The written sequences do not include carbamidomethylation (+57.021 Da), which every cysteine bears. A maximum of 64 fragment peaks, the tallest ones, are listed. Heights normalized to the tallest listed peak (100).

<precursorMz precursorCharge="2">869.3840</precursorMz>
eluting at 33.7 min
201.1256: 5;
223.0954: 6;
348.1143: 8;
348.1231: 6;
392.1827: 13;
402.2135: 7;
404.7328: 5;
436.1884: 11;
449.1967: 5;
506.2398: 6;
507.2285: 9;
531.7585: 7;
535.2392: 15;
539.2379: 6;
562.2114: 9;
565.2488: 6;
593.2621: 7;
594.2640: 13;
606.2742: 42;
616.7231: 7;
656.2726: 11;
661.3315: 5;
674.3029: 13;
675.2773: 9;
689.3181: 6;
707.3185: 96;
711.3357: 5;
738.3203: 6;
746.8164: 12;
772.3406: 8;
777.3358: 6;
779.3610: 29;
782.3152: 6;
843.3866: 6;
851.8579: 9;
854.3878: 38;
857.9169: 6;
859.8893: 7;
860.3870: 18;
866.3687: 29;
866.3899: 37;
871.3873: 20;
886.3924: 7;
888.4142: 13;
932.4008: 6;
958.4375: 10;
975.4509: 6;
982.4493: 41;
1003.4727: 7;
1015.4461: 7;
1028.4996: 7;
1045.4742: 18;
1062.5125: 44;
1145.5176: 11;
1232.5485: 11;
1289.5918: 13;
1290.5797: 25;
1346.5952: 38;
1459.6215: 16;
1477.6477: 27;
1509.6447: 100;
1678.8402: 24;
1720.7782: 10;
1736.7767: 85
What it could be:
1. DLYGGSYQFTATDGDK (prob. 99%)
Mods: none
Formula: C76H108N18O29
Mass error: +0.3 ppm
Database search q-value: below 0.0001
Peak annotations:
201.1256: 5 "a2";
223.0954: 6 "none";
348.1143: 8 "none";
348.1231: 6 "none";
392.1827: 13 "b3";
402.2135: 7 "none";
404.7328: 5 "none";
436.1884: 11 "none";
449.1967: 5 "b4";
506.2398: 6 "none";
507.2285: 9 "none";
531.7585: 7 "none";
535.2392: 15 "y5";
539.2379: 6 "none";
562.2114: 9 "none";
565.2488: 6 "none";
593.2621: 7 "b6";
594.2640: 13 "none";
606.2742: 42 "y6";
616.7231: 7 "none";
656.2726: 11 "none";
661.3315: 5 "none";
674.3029: 13 "none";
675.2773: 9 "none";
689.3181: 6 "y7-18";
707.3185: 96 "y7";
711.3357: 5 "none";
738.3203: 6 "b7-18";
746.8164: 12 "y14-17^2";
772.3406: 8 "none";
777.3358: 6 "none";
779.3610: 29 "none";
782.3152: 6 "none";
843.3866: 6 "none";
851.8579: 9 "none";
854.3878: 38 "y8";
857.9169: 6 "none";
859.8893: 7 "none";
860.3870: 18 "precursor-18^2";
866.3687: 29 "b8-18";
866.3899: 37 "none";
871.3873: 20 "none";
886.3924: 7 "none";
888.4142: 13 "none";
932.4008: 6 "none";
958.4375: 10 "none";
975.4509: 6 "none";
982.4493: 41 "y9";
1003.4727: 7 "none";
1015.4461: 7 "none";
1028.4996: 7 "none";
1045.4742: 18 "none";
1062.5125: 44 "none";
1145.5176: 11 "y10";
1232.5485: 11 "y11";
1289.5918: 13 "none";
1290.5797: 25 "none";
1346.5952: 38 "y13";
1459.6215: 16 "b14-17";
1477.6477: 27 "none";
1509.6447: 100 "y14";
1678.8402: 24 "none";
1720.7782: 10 "none";
1736.7767: 85 "none"

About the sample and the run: Derived from Caulobacter vibrioides NA1000. The sample: strain: NA1000; material: whole cells. The protease used was trypsin. Tandem mass spectra were obtained on timsTOF Pro.